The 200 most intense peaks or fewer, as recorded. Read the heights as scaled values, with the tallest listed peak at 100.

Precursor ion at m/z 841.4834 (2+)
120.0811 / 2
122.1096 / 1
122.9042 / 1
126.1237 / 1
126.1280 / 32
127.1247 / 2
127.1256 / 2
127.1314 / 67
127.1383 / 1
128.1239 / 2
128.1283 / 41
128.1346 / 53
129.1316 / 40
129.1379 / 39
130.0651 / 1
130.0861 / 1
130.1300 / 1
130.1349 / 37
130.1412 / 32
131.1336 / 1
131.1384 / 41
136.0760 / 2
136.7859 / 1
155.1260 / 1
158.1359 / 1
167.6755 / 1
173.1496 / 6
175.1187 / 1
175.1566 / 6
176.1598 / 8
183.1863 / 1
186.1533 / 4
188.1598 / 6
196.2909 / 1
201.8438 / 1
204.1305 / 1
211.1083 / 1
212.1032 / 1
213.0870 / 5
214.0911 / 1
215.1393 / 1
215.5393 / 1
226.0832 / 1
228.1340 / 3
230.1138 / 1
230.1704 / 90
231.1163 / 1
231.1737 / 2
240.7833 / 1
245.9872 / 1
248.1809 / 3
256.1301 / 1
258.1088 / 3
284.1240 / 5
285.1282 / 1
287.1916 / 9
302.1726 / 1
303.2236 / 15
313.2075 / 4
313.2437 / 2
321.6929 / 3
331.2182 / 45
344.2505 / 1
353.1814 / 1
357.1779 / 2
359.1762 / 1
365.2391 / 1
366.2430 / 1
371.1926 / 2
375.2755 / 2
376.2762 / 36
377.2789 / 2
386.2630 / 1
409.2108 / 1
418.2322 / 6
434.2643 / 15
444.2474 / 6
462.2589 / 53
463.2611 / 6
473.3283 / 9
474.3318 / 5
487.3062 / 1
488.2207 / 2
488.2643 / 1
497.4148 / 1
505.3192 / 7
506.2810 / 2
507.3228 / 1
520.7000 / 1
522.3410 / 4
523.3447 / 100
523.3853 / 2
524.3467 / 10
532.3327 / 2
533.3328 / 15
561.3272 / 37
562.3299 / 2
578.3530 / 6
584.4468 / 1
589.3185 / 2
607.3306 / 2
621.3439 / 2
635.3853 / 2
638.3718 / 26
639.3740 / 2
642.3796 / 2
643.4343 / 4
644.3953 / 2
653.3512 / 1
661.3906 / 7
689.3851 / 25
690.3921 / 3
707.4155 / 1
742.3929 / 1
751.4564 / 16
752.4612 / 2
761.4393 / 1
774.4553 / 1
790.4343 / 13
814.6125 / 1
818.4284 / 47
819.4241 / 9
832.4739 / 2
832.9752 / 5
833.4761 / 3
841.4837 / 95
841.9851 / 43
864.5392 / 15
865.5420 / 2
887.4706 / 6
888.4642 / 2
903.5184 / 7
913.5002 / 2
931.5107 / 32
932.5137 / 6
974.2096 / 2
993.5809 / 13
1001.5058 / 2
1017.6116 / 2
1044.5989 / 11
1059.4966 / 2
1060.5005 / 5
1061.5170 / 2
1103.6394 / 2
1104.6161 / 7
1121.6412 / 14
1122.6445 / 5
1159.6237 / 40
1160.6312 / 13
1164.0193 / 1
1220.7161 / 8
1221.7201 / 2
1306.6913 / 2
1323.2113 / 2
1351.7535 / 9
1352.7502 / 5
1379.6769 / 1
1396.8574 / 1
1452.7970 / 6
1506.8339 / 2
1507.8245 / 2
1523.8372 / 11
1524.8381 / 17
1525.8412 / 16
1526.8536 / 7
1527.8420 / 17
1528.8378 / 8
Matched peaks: 120.0811 F immonium, 126.1237 reporter, 126.1280 reporter, 127.1247 reporter, 127.1256 reporter, 127.1314 reporter, 127.1383 reporter, 128.1239 reporter, 128.1283 reporter, 128.1346 reporter, 129.1316 reporter, 129.1379 reporter, 130.1300 reporter, 130.1349 reporter, 130.1412 reporter, 131.1336 reporter, 131.1384 reporter, 228.1340 internal VQ, 230.1138 internal QE-CO, 230.1704 whole tag, 231.1163 internal MV, 231.1737 whole tag M+1, 258.1088 internal QE, 303.2236 a1, 331.2182 b1, 353.1814 internal QEL-H2O, 357.1779 internal VQE, 359.1762 internal MVQ, 371.1926 internal QEL, 376.2762 y1, 377.2789 y1 M+1, 434.2643 a2, 444.2474 b2-H2O, 462.2589 b2, 463.2611 b2 M+1, 488.2207 internal MVQE, 523.3447 y2, 524.3467 y2 M+1, 533.3328 a3, 561.3272 b3, 562.3299 b3 M+1, 621.3439 y3-NH3, 638.3718 y3, 639.3740 y3 M+1, 661.3906 a4, 689.3851 b4, 690.3921 b4 M+1, 751.4564 y4, 752.4612 y4 M+1, 790.4343 a5, 818.4284 b5, 832.4739 p-H2O²⁺, 832.9752 p-NH3²⁺, 833.4761 p-NH3²⁺ M+1, 841.4837 p²⁺, 841.9851 p²⁺ M+1, 864.5392 y5, 865.5420 y5 M+1, 903.5184 a6, 913.5002 b6-H2O, 931.5107 b6, 932.5137 b6 M+1, 993.5809 y6, 1044.5989 b7, 1103.6394 y7-H2O, 1104.6161 y7-NH3, 1121.6412 y7, 1122.6445 y7 M+1, 1159.6237 b8, 1160.6312 b8 M+1, 1220.7161 y8, 1221.7201 y8 M+1, 1306.6913 b9, 1351.7535 y9, 1352.7502 y9 M+1
Proposed peptide: (tmt)-TMVQELLDFK(tmt) [secure, 99%]
Modified residues: a TMT 6/10/11-plex tag on the N-terminus and a TMT 6/10/11-plex tag on K10; Molecular formula: C71[13C]8H130N14[15N]2O21S; Calculated mass: 1680.9526 Da; Precursor error: -0.2 ppm; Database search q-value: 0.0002; From protein: Cullin-4B (CUL4B, Q13620); Residues: 514-523; Precursor neutral mass: 1680.952 Da; Residues whose order the peaks leave open: none

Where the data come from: This sample is of Homo sapiens origin. Recorded for this sample: material: lung tissue; clinical group: never-smoker lung adenocarcinoma without EGFR or ALK alteration; extract: tryptic peptides, high-pH reversed-phase fraction, global proteome; fraction: 13. The digest was prepared with trypsin. These are HCD spectra acquired on Q Exactive.